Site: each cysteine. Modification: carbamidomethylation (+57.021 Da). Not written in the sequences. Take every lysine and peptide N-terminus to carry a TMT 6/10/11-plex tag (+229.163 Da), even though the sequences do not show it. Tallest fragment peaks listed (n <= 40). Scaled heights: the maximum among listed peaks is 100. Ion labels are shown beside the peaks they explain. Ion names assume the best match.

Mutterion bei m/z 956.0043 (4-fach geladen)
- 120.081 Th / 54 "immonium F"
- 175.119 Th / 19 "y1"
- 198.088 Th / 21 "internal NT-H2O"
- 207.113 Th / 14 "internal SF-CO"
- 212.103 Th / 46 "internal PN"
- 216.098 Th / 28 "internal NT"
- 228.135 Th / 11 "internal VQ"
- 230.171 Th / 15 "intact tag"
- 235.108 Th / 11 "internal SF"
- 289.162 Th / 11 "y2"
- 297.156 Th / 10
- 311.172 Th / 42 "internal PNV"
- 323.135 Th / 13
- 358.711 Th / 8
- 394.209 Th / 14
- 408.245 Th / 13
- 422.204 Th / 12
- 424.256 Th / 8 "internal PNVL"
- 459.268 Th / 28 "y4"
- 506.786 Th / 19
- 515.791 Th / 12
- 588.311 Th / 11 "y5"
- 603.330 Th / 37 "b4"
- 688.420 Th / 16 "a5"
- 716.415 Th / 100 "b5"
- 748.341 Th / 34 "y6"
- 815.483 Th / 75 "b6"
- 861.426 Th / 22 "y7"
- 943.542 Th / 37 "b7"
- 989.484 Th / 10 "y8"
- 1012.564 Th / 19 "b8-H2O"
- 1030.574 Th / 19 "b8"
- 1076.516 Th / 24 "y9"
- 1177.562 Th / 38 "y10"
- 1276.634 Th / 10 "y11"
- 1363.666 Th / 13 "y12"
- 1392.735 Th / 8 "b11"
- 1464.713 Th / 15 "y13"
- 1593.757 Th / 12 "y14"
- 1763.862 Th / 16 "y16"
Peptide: TNTGLVQSFSQIEPNVLGLETSVTSQICEGLNR (prob. 90%)
Modifications: only the fixed ones; Elemental formula: C160[13C]4H271N44[15N]O57S; Calculated mass: 3819.9516 Da; Share of listed intensity explained: 89%; Bonds covered: 20 of 32; Organism: Synechococcus elongatus; Measured neutral mass: 3819.988 Da

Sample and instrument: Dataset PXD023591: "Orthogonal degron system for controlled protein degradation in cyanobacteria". The sample originates from Synechococcus elongatus PCC 7942 = FACHB-805. Sample conditions: strain: PCC 7942; method: TMT labelling, nanoLC-MS/MS Q Exactive HF-X, HCD DDA; mixed conditions: uninduced, 2 h induced, 4 h induced degron system (3 replicates each). The sample was digested using trypsin.